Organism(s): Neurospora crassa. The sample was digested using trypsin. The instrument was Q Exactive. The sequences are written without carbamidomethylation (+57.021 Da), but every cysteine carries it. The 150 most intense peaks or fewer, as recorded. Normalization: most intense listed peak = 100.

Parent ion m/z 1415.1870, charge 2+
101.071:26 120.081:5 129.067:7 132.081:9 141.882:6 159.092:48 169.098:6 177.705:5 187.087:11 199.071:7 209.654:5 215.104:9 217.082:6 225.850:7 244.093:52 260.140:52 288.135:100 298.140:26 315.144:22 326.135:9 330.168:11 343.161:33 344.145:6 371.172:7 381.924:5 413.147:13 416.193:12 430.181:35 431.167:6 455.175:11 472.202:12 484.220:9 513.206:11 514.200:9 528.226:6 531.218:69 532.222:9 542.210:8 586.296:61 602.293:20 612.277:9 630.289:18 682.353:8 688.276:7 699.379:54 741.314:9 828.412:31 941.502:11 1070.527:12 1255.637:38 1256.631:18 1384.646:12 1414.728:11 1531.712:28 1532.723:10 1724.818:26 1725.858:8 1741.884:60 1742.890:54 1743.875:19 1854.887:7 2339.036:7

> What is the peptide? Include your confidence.
TWQDVESELPIFEGQELEIRPAEN
How sure: 0.99

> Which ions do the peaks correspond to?
y5 at 586.296, y6 at 699.379, y7 at 828.412, y8 at 941.502, y9 at 1070.527, y11 at 1255.637, y12 at 1384.646, y13 at 1531.712, y15 at 1741.884, b2 at 288.135, b3 at 416.193, b4 at 531.218, b5 at 630.289, y2-18 at 244.093, y6-17 at 682.353, y15-17 at 1724.818, b4-18 at 513.206, b4-17 at 514.200, b5-18 at 612.277, b6-18 at 741.314, a2 at 260.140, a5 at 602.293, internal PA at 169.098, internal ES-18 at 199.071, internal DV at 215.104, internal ES at 217.082, internal PAE at 298.140, internal WQ at 315.144, internal DVE-18 at 326.135, internal SEL at 330.168, internal QDV at 343.161, internal DVE at 344.145, internal QDVE at 472.202, imm. Q at 101.071, imm. F at 120.081, imm. W at 159.092, b4 M+1 at 532.222, y11 M+1 at 1256.631, y13 M+1 at 1532.723, y15 M+1 at 1742.890

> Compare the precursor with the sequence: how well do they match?
Using the theoretical m/z of 1415.1825, one obtains an error of +3.2 ppm.

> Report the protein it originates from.
glycine--tRNA ligase (NCU00405, Q7RYQ5), residues 709 to 732.

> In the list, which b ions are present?
b2, b3, b4 and b5.

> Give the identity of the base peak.
Identity of m/z 288.135: b2 - the first 2 residues (TW), charge 1+.